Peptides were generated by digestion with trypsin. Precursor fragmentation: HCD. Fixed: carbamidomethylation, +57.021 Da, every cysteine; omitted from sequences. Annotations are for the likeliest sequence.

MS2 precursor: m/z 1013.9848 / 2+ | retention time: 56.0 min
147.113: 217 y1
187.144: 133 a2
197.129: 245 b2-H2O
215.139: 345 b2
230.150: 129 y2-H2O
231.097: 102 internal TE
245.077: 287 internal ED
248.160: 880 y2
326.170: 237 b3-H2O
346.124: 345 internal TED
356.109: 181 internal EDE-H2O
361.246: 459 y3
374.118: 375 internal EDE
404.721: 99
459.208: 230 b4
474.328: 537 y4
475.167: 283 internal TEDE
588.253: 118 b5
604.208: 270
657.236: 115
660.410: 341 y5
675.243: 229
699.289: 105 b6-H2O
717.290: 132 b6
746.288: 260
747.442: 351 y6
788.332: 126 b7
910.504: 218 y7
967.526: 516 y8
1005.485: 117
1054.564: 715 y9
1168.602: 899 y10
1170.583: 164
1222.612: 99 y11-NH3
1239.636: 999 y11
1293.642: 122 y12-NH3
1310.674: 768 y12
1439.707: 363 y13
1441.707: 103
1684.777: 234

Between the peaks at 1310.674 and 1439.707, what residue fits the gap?
The gap amounts to 129.033; the matching residue is glutamate (E) at residue mass 129.043.

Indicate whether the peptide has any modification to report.
No modification to report.

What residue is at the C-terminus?
K (lysine).

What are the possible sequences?
ITEDEEAANSGYSWLITK
Match probability: 99%

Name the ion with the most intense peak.
m/z 1239.636 represents y11, namely the last 11 residues (ANSGYSWLITK), charge 1+.

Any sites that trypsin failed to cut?
No missed sites.

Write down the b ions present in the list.
b2, b4, b5, b6 and b7.